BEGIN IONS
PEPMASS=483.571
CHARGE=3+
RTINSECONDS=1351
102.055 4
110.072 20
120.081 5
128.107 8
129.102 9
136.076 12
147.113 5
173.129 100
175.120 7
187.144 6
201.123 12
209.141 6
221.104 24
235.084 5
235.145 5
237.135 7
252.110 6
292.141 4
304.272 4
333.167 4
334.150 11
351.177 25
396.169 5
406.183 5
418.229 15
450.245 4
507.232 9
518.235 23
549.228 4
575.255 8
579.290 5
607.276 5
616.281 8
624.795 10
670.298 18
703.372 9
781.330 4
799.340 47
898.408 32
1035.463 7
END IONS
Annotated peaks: 175.120 -> y1 | 406.183 -> y3 | 507.232 -> y4 | 670.298 -> y5 | 799.340 -> y6 | 898.408 -> y7 | 1035.463 -> y8 | 518.235 -> y8++ | 575.255 -> y9++ | 624.795 -> y10++ | 201.123 -> b2 | 781.330 -> y6-H2O | 616.281 -> y10-NH3++ | 173.129 -> a2 | 209.141 -> int HV-CO | 237.135 -> int HV | 252.110 -> int NH | 351.177 -> int VNH | 450.245 -> int VNHV | 102.055 -> imm. E | 110.072 -> imm. H | 136.076 -> imm. Y
Top candidate: SIVNHVEYTC[Carbamidomethyl]AR
Certainty: 99%
Modifications: carbamidomethylation on C10
Bonds covered: 9 of 11
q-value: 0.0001
From protein: Alpha-1,4 glucan phosphorylase (TGGT1_310670, S7UT34)
Protein's organism: Toxoplasma gondii
Observed mass: 1447.691 Da
Order taken from the database: S1-I2, C10-A11

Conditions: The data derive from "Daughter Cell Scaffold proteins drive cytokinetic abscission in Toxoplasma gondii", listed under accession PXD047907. Species: Toxoplasma gondii GT1. Digestion was done with trypsin. Tandem mass spectra were obtained on Q Exactive.